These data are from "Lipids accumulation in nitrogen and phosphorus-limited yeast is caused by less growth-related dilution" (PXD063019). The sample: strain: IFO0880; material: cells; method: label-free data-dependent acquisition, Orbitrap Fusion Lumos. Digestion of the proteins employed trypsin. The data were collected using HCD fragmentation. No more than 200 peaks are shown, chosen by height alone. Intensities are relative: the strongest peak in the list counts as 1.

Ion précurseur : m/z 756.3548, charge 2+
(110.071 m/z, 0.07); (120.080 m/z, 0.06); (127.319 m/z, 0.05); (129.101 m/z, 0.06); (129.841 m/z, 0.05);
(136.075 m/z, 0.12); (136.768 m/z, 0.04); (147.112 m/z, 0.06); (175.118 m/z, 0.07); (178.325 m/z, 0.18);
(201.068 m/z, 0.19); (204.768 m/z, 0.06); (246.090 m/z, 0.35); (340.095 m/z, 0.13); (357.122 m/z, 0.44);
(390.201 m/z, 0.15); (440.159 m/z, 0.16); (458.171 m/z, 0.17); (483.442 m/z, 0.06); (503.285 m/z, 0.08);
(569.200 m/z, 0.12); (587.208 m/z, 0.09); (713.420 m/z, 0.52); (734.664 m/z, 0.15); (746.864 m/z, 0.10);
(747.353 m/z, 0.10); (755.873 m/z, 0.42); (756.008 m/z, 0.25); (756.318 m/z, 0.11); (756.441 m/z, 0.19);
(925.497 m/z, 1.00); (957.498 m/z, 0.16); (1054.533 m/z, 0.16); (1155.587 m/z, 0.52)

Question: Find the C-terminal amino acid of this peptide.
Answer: Lysine [K].

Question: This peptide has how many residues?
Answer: 13 residues long.

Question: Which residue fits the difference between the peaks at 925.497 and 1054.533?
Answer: The observed gap, 129.036, agrees with the residue mass of glutamate (E), 129.043.

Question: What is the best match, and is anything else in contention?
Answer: C(nem)QTEPDPLLGGEK [99%]

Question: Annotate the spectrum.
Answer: 147.112 = y1 | 390.201 = y4 | 503.285 = y5 | 713.420 = y7 | 925.497 = y9 | 1054.533 = y10 | 1155.587 = y11 | 357.122 = b2 | 458.171 = b3 | 587.208 = b4 | 129.101 = y1-H2O | 340.095 = b2-NH3 | 440.159 = b3-H2O | 569.200 = b4-H2O | 201.068 = a1 | 747.353 = p-H2O 2+

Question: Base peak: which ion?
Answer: That's y9 at m/z 925.497, in other words the last 9 residues (PDPLLGGEK), charge 1+.

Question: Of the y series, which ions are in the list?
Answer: y1, y4, y5, y7, y9, y10 and y11.

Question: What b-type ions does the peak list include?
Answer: b2, b3 and b4.